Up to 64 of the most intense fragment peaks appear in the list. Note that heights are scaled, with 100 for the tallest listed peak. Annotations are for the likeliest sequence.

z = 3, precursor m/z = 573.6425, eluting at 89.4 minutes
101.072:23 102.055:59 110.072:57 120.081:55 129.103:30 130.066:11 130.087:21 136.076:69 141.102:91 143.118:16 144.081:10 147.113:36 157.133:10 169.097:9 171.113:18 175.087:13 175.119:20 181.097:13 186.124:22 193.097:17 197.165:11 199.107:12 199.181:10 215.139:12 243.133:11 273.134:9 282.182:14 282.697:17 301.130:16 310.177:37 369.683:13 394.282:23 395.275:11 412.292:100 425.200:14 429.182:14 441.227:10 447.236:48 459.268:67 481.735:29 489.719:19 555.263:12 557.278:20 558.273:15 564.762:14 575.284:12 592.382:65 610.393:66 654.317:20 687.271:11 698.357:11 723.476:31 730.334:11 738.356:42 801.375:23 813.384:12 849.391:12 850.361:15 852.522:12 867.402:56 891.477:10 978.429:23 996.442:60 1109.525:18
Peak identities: 147.113 y1 +K; 310.177 y2 +Y; 447.236 y3 +H; 738.356 y5 +YQ; 369.683 y5²⁺; 867.402 y6 +E; 996.442 y7 +E; 1109.525 y8 +L; 555.263 y8²⁺; 654.317 y10²⁺ +PT; 412.292 b3 +K(+57.02)II; 610.393 b5 +PT; 723.476 b6 +L; 852.522 b7 +E; 129.103 y1-H2O; 130.087 y1-NH3; 558.273 y4-NH3; 849.391 y6-H2O; 425.200 y6-H2O²⁺; 978.429 y7-H2O; 489.719 y7-H2O²⁺; 282.182 b2-NH3; 141.102 b2-H2O²⁺; 394.282 b3-H2O; 592.382 b5-H2O; 171.113 int(PT-CO); 181.097 int(PT-H2O); 199.107 int(PT); 215.139 int(TL); 243.133 int(LE); 273.134 int(HY-CO); 301.130 int(HY); 101.072 Imm-Q; 102.055 Imm-E; 110.072 Imm-H; 136.076 Imm-Y
Suggested sequence: K(+57.02)IIPTLEEYQHYK
Certainty: uncertain, 55%
Alternatives: (+57.02)-KIIPTLEEYQHYK (outside chance, 35%)
The fragments leave the site open.

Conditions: Sample conditions: organism: Gallus gallus; fraction: high-pH fraction 7. Enzyme used for proteolysis: trypsin. Peptides were fragmented with HCD and the spectra were recorded on Q Exactive.